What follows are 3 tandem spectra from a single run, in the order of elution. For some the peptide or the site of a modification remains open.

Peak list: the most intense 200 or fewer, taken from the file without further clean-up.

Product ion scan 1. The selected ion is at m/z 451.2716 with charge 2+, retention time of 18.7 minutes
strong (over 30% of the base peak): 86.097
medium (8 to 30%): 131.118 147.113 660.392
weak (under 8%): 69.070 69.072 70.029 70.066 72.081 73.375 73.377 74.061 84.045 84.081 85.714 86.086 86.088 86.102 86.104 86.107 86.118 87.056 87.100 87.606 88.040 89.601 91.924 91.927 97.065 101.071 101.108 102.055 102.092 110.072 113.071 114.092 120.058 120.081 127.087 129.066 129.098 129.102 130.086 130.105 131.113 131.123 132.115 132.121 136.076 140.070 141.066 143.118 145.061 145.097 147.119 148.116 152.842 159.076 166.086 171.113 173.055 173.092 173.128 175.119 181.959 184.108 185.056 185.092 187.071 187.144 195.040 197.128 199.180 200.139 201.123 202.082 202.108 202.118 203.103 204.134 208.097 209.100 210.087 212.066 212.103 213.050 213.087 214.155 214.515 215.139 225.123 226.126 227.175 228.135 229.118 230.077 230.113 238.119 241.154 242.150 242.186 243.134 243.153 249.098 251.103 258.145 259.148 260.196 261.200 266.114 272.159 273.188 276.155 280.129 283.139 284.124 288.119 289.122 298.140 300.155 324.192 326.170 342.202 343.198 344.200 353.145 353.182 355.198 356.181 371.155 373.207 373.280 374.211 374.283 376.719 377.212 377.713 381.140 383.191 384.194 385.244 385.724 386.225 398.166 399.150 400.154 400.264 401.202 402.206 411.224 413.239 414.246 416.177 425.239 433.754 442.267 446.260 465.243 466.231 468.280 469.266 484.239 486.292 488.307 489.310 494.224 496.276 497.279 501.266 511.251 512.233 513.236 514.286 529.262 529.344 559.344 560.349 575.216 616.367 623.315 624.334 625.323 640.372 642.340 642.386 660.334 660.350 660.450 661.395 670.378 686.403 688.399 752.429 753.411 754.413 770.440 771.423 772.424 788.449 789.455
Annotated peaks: [(147.113, "y1"), (260.196, "y2"), (373.280, "y3"), (788.449, "y8"), (243.134, "b2"), (300.155, "b3"), (401.202, "b4"), (529.262, "b6"), (642.340, "b7"), (129.102, "y1-H2O"), (130.086, "y1-NH3"), (242.186, "y2-H2O"), (642.386, "y7-NH3"), (770.440, "y8-H2O"), (771.423, "y8-NH3"), (385.724, "y8-H2O++"), (225.123, "b2-H2O"), (383.191, "b4-H2O"), (511.251, "b6-H2O"), (624.334, "b7-H2O"), (215.139, "a2"), (272.159, "a3"), (373.207, "a4"), (501.266, "a6"), (442.267, "prec-H2O++"), (101.071, "int. AG-CO"), (129.066, "int. AG"), (141.066, "int. GT-H2O"), (143.118, "int. GL-CO"), (145.097, "int. TA-CO"), (159.076, "int. GT"), (171.113, "int. GL"), (173.092, "int. TA"), (187.071, "int. EG"), (199.180, "int. LL-CO"), (212.103, "int. GTA-H2O"), (227.175, "int. LL"), (230.113, "int. GTA"), (288.119, "int. EGT"), (74.061, "imm T"), (84.045, "imm E-H2O"), (84.081, "imm K-NH3"), (86.097, "imm L/I"), (101.108, "imm K"), (102.055, "imm E"), (130.105, "y1-H2O iso1"), (148.116, "y1 iso1"), (226.126, "b2-H2O iso1"), (261.200, "y2 iso1"), (289.122, "int. EGT iso1"), (374.211, "a4 iso1"), (374.283, "y3 iso1"), (384.194, "b4-H2O iso1"), (386.225, "y8-H2O++ iso1"), (402.206, "b4 iso1"), (772.424, "y8-NH3 iso1"), (789.455, "y8 iso1")]
Rank 1: LEGTAGLLK
P(correct): 90%
Other contenders: none close
Mass error: +0.7 ppm
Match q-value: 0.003
Species: Acetomicrobium mobile
Further peaks fit a co-eluting peptide: IQTAILDK (2+), giving b2 242.150, b3 343.198, y4 488.307, y5 559.344, y6 660.392

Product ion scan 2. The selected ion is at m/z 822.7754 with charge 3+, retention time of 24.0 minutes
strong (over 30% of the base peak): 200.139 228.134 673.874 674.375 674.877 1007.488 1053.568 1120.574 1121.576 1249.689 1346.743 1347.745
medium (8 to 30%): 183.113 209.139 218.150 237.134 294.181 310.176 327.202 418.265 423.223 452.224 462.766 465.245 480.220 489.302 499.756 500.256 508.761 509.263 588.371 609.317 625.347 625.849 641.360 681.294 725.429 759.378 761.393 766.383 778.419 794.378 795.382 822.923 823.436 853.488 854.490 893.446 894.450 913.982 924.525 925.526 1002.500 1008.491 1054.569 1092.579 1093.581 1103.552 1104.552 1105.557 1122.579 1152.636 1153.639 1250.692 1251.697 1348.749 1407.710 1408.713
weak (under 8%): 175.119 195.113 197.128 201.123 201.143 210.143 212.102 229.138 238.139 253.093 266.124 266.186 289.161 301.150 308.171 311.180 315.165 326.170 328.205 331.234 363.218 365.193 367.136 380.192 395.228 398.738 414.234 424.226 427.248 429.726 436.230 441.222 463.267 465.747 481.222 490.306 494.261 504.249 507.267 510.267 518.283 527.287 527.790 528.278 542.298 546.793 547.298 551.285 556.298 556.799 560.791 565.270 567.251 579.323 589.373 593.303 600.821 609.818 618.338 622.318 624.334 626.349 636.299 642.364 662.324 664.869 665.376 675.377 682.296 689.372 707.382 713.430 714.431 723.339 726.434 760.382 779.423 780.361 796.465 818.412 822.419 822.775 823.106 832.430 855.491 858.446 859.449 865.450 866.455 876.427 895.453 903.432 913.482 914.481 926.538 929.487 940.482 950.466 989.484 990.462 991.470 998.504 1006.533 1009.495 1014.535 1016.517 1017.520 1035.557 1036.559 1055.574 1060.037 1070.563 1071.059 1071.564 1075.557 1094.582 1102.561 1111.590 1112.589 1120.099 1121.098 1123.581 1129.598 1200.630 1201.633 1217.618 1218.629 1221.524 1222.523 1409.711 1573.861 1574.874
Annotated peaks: none
Rank 1: not identified

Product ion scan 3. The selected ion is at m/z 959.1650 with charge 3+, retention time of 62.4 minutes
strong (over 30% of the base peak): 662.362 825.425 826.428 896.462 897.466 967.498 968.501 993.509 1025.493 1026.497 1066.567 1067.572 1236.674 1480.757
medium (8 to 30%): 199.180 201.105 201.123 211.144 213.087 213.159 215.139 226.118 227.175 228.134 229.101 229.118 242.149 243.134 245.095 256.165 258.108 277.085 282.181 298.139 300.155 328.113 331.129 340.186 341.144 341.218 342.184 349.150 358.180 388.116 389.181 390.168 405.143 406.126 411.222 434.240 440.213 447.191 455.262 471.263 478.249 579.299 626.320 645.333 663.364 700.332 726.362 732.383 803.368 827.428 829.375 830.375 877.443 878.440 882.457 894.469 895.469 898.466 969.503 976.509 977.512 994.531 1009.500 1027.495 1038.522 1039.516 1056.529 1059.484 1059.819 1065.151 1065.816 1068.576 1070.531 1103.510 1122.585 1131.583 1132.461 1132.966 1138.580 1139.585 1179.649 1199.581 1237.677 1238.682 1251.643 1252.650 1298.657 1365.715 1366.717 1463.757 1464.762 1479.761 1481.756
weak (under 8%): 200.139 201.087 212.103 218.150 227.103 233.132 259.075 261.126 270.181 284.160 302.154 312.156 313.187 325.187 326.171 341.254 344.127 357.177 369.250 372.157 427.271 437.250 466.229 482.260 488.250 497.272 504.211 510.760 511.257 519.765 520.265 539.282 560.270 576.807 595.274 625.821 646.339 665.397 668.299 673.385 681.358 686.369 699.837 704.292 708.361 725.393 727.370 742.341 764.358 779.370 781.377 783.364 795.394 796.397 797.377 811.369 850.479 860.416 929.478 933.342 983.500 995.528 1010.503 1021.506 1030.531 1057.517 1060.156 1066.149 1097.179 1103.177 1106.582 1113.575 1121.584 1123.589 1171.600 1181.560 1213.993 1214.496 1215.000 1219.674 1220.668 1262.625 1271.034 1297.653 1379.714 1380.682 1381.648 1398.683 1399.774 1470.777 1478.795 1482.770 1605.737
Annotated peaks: none
Rank 1: unidentified

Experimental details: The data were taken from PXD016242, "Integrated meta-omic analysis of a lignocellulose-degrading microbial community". The sample: organism: SEM1b microbial consortium (Ruminiclostridium thermocellum, Coprothermobacter proteolyticus, Methanothermobacter thermautotrophicus and others); material: cells from culture; medium: spruce cellulose medium; time: 13 h. Enzymatic digestion was performed using trypsin. The instrument was Q Exactive, and the fragmentation method was HCD.